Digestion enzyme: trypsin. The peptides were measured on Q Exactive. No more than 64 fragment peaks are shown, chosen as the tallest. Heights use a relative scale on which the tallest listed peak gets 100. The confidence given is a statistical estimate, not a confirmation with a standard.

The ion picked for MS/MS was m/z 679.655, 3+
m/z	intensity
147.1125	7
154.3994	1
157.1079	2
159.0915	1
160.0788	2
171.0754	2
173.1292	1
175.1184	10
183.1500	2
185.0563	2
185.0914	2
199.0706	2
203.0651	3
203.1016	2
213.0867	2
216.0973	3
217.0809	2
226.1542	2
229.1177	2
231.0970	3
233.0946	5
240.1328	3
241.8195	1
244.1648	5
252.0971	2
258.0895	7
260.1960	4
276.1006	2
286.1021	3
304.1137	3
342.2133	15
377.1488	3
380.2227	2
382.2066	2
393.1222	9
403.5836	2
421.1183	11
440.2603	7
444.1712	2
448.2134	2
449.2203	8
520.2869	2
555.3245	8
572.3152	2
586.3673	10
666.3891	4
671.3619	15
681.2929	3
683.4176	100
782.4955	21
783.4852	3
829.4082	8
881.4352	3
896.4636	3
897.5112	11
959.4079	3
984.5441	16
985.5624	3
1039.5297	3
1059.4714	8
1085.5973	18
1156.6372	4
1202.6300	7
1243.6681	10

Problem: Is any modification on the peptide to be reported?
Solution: No modifications to list.

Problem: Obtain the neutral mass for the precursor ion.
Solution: 2035.943 Da, where the mass equals 3 times (m/z − 1.00728).

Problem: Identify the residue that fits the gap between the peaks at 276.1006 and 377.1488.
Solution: It works out to 101.0482, which fits threonine (T) (residue mass 101.0477).

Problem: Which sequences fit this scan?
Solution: GSMTNSTDSATSDVPSVRPK
Match confidence: 0.99

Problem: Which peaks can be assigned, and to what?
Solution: [(147.11, "y1"), (185.06, "int. DS-18"), (185.09, "int. PS"), (199.07, "int. TD-18"), (203.07, "int. DS"), (216.10, "int. TN"), (217.08, "int. TD"), (226.15, "y2-18"), (233.09, "int. MT"), (244.16, "y2"), (258.09, "b3-18"), (276.10, "b3"), (286.10, "int. STD-18"), (304.11, "int. STD"), (342.21, "y6^2"), (377.15, "b4"), (440.26, "y8-18^2"), (586.37, "y5"), (666.39, "y6-17"), (683.42, "y6"), (782.50, "y7"), (881.44, "y17^2"), (897.51, "y8"), (984.54, "y9"), (1085.60, "y10"), (1156.64, "y11"), (1243.67, "y12")]